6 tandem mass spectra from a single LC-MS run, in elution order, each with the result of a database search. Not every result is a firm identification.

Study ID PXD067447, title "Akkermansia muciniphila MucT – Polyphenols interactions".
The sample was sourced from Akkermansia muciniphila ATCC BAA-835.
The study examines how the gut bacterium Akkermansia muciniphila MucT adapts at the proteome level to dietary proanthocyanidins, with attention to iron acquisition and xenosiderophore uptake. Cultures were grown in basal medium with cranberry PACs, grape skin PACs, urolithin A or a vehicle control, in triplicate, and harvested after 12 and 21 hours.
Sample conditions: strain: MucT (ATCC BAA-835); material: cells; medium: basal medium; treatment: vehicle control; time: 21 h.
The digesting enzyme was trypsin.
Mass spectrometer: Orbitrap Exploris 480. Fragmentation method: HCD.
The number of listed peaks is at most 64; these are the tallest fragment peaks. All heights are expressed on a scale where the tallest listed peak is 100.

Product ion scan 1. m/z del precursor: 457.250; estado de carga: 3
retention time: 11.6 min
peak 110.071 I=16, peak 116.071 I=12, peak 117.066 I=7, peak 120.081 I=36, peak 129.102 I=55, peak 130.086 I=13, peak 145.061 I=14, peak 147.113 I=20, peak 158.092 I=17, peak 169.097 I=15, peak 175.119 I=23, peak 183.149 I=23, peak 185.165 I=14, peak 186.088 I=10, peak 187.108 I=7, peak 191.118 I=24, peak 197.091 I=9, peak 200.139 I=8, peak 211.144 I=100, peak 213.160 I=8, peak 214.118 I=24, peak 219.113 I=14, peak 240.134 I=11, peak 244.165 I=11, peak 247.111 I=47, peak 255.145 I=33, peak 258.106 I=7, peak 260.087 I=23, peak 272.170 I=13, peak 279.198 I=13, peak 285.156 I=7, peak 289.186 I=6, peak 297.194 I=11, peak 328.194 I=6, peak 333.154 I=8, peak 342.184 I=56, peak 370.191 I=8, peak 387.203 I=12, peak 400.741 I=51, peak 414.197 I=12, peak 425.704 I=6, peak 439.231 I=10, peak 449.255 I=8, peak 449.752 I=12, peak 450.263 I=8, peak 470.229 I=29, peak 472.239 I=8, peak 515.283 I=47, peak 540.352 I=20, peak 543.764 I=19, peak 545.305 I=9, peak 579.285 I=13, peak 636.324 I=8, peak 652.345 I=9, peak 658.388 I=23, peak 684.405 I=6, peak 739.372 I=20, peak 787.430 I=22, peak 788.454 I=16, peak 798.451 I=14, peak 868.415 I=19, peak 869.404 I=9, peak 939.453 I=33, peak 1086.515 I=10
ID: SGDVLVN[+0.9840]GSPAKPK
Match confidence: 45%
Competing matches: SGDVVVIRNEGPK (confidence 5%); something else (confidence 50%)
The evidence is split between these peptides.
Precursor neutral mass: 1368.728 Da
Explained peaks under the best match: {"y1 +K": 147.113, "y2 +P": 244.165, "y5 +PAK": 540.352, "y7 +GS": 684.405, "y9²⁺ +VN[+0.9840]": 449.752, "b2 +SG": 145.061, "b3 +D": 260.087, "b5 +VL": 472.239, "y1-H2O": 129.102, "y1-NH3": 130.086, "a2": 117.066}

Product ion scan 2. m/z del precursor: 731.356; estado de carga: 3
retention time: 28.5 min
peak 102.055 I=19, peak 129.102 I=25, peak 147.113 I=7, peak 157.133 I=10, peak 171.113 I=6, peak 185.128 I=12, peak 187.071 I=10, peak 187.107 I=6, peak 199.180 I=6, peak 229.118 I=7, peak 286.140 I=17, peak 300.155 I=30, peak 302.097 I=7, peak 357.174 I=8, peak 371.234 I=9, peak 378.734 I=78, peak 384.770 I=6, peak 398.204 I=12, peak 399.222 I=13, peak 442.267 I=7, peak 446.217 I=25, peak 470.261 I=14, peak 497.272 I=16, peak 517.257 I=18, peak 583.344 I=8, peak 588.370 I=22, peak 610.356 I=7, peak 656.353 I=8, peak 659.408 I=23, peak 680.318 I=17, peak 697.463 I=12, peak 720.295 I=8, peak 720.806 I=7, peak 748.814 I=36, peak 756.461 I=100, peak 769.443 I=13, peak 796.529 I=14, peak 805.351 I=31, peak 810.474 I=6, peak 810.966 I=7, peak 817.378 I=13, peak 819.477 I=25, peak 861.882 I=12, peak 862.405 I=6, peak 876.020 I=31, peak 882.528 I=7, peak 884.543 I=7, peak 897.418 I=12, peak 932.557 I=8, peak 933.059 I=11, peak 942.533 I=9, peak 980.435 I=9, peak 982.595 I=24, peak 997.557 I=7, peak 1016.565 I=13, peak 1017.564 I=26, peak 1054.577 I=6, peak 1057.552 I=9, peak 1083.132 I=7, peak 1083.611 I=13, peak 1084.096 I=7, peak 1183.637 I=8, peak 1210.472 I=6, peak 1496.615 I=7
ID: LADVAIIGTQDDYHYAPC[+71.0371]R
Match confidence: 70%
Competing matches: something else (confidence 30%)
Precursor neutral mass: 2191.046 Da
Explained peaks: {"y3 +PC[+71.0371]R": 446.217, "y4 +A": 517.257, "y5 +Y": 680.318, "y6 +H": 817.378, "y7 +Y": 980.435, "y11²⁺": 720.295, "y12 +G": 1496.615, "y12²⁺": 748.814, "y13²⁺ +I": 805.351, "y15²⁺ +AI": 897.418, "b2 +LA": 185.128, "b3 +D": 300.155, "b4 +V": 399.222, "b5 +A": 470.261, "b6 +I": 583.344, "a2": 157.133, "a5": 442.267, "internal ADV": 286.140, "internal ADVA": 357.174}

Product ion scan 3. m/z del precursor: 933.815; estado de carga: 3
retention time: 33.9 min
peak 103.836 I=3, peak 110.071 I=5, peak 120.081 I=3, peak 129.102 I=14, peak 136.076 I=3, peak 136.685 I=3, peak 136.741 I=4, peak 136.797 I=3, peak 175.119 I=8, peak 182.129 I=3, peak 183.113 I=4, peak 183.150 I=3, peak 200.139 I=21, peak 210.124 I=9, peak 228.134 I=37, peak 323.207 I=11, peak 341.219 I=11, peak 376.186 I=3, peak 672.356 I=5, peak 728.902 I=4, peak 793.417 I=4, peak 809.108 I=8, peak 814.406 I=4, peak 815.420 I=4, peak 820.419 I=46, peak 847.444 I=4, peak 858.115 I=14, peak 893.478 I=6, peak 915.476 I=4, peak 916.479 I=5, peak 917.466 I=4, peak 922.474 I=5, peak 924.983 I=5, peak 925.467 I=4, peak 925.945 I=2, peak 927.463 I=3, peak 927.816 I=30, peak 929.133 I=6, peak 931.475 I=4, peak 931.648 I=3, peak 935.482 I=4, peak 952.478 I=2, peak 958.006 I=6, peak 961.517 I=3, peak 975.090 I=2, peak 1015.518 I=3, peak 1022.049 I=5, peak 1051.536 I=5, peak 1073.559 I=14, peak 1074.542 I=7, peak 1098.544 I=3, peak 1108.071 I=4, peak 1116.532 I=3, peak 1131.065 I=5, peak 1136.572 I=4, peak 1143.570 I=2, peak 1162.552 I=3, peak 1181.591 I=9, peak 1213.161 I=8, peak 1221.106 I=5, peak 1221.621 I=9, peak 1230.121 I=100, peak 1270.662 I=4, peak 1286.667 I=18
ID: QVIPTDCKESIELPC[+71.0371]GELLETVRR
Match confidence: 65%
Competing matches: something else (confidence 35%)
Precursor neutral mass: 2798.423 Da
Explained peaks: {"y1 +R": 175.119, "y11²⁺": 672.356, "y12²⁺ +L": 728.902, "y13²⁺ +E": 793.417, "y15²⁺ +SI": 893.478, "y16²⁺ +E": 958.006, "y17²⁺ +K": 1022.049, "y18²⁺ +C": 1073.559, "y19²⁺ +D": 1131.065, "y20²⁺ +T": 1181.591, "y21²⁺ +P": 1230.121, "y21³⁺": 820.419, "y22²⁺ +I": 1286.667, "b2 +QV": 228.134, "b3 +I": 341.219, "y21-H2O²⁺": 1221.106, "y21-NH3²⁺": 1221.621, "b2-H2O": 210.124, "b3-H2O": 323.207, "a2": 200.139, "p-H2O³⁺": 927.816}

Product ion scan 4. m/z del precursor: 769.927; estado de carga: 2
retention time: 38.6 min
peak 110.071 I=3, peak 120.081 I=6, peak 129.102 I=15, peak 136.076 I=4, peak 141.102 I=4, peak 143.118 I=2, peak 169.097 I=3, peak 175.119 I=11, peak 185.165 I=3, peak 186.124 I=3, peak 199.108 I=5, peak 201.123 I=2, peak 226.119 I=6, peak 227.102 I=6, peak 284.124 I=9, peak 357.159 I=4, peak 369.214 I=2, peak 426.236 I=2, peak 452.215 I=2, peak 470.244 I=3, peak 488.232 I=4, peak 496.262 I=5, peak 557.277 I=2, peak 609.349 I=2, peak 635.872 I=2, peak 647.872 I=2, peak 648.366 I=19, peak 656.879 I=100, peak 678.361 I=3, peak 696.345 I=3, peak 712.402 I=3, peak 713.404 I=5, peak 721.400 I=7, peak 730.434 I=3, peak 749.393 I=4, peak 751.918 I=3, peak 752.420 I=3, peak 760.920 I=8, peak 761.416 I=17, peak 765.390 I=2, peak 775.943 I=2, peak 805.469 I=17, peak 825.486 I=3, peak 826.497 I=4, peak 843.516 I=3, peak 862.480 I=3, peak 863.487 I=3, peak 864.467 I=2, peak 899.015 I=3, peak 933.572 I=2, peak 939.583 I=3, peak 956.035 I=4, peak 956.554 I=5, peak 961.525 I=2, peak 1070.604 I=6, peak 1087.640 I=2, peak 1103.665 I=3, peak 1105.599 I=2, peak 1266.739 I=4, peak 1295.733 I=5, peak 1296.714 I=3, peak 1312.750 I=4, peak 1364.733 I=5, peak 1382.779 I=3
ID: PEPQMLINVVSRR
Match confidence: 99%
Matched intensity: 58%
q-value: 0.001
Precursor neutral mass: 1537.839 Da
Explained peaks: {"y1 +R": 175.119, "y6": 730.434, "y7 +I": 843.516, "y9 +ML": 1087.640, "y11 +PQ": 1312.750, "y11²⁺": 656.879, "y12²⁺ +E": 721.400, "b2 +PE": 227.102, "b4 +PQ": 452.215, "b12": 1364.733, "y6-NH3": 713.404, "y9-NH3": 1070.604, "y11-NH3": 1295.733, "y11-H2O²⁺": 647.872, "y11-NH3²⁺": 648.366, "a2": 199.108, "p-H2O²⁺": 760.920, "p-NH3²⁺": 761.416, "internal PQ": 226.119, "internal PQM": 357.159, "internal PQML": 470.244}

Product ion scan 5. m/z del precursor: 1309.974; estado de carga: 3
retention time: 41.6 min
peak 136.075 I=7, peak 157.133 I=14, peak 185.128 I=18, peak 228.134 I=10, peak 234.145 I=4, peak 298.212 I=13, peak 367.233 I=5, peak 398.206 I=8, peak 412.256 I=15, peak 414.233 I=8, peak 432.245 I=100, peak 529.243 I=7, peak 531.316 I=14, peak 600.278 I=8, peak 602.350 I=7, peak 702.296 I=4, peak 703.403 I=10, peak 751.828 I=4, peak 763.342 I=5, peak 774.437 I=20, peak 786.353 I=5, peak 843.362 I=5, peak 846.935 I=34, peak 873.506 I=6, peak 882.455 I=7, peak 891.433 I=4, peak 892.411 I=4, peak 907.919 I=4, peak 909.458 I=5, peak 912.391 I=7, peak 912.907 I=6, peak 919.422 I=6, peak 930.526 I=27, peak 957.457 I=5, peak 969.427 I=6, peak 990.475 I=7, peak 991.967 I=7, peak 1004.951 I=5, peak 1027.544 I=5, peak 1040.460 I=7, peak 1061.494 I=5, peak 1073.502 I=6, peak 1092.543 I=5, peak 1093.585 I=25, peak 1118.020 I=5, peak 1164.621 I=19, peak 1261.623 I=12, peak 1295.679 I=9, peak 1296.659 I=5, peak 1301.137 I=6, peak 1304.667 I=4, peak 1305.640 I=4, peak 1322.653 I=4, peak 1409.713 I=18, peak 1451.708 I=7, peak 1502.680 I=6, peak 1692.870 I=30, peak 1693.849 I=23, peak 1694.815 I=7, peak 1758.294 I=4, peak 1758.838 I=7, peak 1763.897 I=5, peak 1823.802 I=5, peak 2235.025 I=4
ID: AILNPGDEVLYHEPCYVSYAPSVNMAYGVATAVPTSK picked at isotope +1
Match confidence: 99%
Matched intensity: 75%
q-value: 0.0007
Precursor neutral mass: 3926.900 Da (M+1 peak)
Explained peaks: {"y2 +SK": 234.145, "y4 +PT": 432.245, "y5 +V": 531.316, "y6 +A": 602.350, "y7 +T": 703.403, "y8 +A": 774.437, "y9 +V": 873.506, "y10 +G": 930.526, "y11 +Y": 1093.585, "y12 +A": 1164.621, "y13 +M": 1295.679, "y14 +N": 1409.713, "y17 +PSV": 1692.870, "y17²⁺": 846.935, "y18 +A": 1763.897, "y18²⁺": 882.455, "b2 +AI": 185.128, "b3 +L": 298.212, "b4 +N": 412.256, "b9": 909.458, "b12 +LYH": 1322.653, "b13 +E": 1451.708, "b16²⁺ +PCY": 907.919, "b17²⁺ +V": 957.457, "b20 +SYA": 2235.025, "b20²⁺": 1118.020, "y4-H2O": 414.233, "b12-H2O": 1304.667, "b12-NH3": 1305.640, "b18-H2O²⁺": 991.967, "b19-H2O²⁺": 1073.502, "a2": 157.133, "internal LN": 228.134, "internal PSVN": 398.206, "internal PSVNM": 529.243, "internal PSVNMA": 600.278, "Y immonium": 136.075}

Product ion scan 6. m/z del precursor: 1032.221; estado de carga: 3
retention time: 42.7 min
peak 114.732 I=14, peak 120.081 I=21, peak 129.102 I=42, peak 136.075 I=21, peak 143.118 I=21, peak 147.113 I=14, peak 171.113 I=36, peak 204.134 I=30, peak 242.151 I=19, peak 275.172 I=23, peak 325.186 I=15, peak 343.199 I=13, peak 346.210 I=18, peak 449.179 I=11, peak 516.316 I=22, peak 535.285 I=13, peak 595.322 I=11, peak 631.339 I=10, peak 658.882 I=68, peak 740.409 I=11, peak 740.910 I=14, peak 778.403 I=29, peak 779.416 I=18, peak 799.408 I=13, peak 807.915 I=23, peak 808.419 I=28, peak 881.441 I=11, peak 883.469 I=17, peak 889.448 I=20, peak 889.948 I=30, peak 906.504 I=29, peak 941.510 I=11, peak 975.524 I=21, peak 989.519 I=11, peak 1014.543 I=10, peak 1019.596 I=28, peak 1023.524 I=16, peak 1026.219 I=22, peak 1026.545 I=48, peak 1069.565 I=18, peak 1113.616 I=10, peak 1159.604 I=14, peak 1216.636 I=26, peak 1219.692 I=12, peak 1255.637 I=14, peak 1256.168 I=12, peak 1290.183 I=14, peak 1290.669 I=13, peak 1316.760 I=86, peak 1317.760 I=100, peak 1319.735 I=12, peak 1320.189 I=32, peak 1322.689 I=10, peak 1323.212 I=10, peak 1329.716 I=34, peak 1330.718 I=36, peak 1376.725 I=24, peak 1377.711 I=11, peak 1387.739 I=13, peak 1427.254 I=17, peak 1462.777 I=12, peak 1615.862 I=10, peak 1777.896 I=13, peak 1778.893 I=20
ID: VAATLEEARQFIGNN[+0.9840]YPTVLKFDGLAAGK
Match confidence: 40%
Competing matches: VAATLEEARQFIGN[+0.9840]NYPTVLKFDGLAAGK (confidence 35%); VAATLEEARQFIGNNYPTVLKFDGLAAGK picked at isotope +1 (confidence 10%); something else (confidence 15%)
Precursor neutral mass: 3093.641 Da
Explained peaks under the best match: {"y1 +K": 147.113, "y2 +G": 204.134, "y3 +A": 275.172, "y4 +A": 346.210, "y6 +GL": 516.316, "y7 +D": 631.339, "y8 +F": 778.403, "y9 +K": 906.504, "y10 +L": 1019.596, "y12 +TV": 1219.692, "y13 +P": 1316.760, "y13²⁺": 658.882, "y14²⁺ +Y": 740.409, "y17²⁺ +GNN[+0.9840]": 883.469, "y23²⁺": 1255.637, "y24²⁺ +E": 1320.189, "y25²⁺ +L": 1376.725, "y26²⁺ +T": 1427.254, "y27²⁺ +A": 1462.777, "b2 +VA": 171.113, "b3 +A": 242.151, "b4 +T": 343.199, "b9": 941.510, "b10 +Q": 1069.565, "b10²⁺": 535.285, "b11 +F": 1216.636, "b12 +I": 1329.716, "b15²⁺ +GNN[+0.9840]": 808.419, "b16 +Y": 1778.893, "b16²⁺": 889.948, "b23²⁺": 1290.183, "y1-H2O": 129.102, "b4-H2O": 325.186, "b15-H2O²⁺": 799.408, "b16-NH3²⁺": 881.441, "a2": 143.118, "p-H2O³⁺": 1026.219, "p-NH3³⁺": 1026.545, "F immonium": 120.081, "Y immonium": 136.075, "y14²⁺ isotope": 740.910, "y13 isotope": 1317.760, "b12 isotope": 1330.718}